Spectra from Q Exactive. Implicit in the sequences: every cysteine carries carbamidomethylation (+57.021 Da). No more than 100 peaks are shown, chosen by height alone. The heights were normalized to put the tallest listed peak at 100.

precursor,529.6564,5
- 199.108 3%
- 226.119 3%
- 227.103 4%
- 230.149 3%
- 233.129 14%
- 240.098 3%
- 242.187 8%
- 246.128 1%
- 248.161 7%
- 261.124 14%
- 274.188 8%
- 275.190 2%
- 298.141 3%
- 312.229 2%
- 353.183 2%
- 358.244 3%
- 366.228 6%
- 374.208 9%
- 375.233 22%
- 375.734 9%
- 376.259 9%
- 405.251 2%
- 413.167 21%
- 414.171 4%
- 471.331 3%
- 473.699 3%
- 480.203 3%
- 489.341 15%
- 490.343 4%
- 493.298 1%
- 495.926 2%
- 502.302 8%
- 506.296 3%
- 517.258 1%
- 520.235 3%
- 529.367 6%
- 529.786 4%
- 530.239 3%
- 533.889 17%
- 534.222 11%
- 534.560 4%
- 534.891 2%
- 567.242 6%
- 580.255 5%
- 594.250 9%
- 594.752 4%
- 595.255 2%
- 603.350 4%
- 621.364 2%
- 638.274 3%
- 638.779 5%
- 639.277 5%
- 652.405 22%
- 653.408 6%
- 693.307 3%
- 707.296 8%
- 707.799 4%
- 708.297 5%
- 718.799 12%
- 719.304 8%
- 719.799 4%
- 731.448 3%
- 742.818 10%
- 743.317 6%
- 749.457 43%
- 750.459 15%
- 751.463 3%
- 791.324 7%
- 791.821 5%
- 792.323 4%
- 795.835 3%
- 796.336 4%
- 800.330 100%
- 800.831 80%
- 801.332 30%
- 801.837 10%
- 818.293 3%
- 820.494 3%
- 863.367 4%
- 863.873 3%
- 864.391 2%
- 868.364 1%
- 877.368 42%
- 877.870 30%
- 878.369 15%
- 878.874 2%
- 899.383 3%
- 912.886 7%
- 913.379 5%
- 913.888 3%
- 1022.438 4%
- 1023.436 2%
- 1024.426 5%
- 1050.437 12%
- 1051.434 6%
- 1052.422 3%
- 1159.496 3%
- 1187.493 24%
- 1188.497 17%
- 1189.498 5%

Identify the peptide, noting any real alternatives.
YCRPESQEHPEADPGAAPYLKTK
Confidence: very high, 99%

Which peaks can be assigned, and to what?
- 199.108: int. PE-CO
- 226.119: int. PGA
- 227.103: int. PE
- 230.149: y2-H2O
- 233.129: int. PY-CO
- 242.187: int. LK
- 248.161: y2
- 261.124: int. PY
- 298.141: int. PEA
- 358.244: y3-H2O
- 366.228: y6-H2O 2+
- 374.208: int. PYL
- 375.233: y6 2+
- 375.734: y6 2+ M+1
- 376.259: y3
- 405.251: int. YLK
- 413.167: int. PEAD
- 414.171: int. PEAD M+1
- 471.331: y4-H2O
- 480.203: b3
- 489.341: y4
- 490.343: y4 M+1
- 502.302: int. PYLK
- 506.296: int. YLKT
- 533.889: b13 3+
- 534.222: b13 3+ M+1
- 534.560: b13 3+ M+2
- 534.891: b13 3+ M+3
- 567.242: int. PEADPG
- 594.250: b9 2+
- 594.752: b9 2+ M+1
- 595.255: b9 2+ M+2
- 603.350: int. PYLKT
- 652.405: y5
- 653.408: y5 M+1
- 707.296: b11 2+
- 707.799: b11 2+ M+1
- 708.297: int. PESQEH
- 731.448: y6-H2O
- 742.818: b12 2+
- 743.317: b12 2+ M+1
- 749.457: y6
- 750.459: y6 M+1
- 751.463: y6 M+2
- 791.324: b13-H2O 2+
- 791.821: b13-H2O 2+ M+1
- 792.323: b13-H2O 2+ M+2
- 800.330: b13 2+
- 800.831: b13 2+ M+1
- 801.332: b13 2+ M+2
- 801.837: b13 2+ M+3
- 820.494: y7
- 868.364: b15-H2O 2+
- 877.368: b15 2+
- 877.870: b15 2+ M+1
- 878.369: b15 2+ M+2
- 878.874: b15 2+ M+3
- 912.886: b16 2+
- 913.379: b16 2+ M+1
- 913.888: b16 2+ M+2
- 1022.438: a8
- 1023.436: a8 M+1
- 1050.437: b8
- 1051.434: b8 M+1
- 1052.422: b8 M+2
- 1159.496: a9
- 1187.493: b9
- 1188.497: b9 M+1
- 1189.498: b9 M+2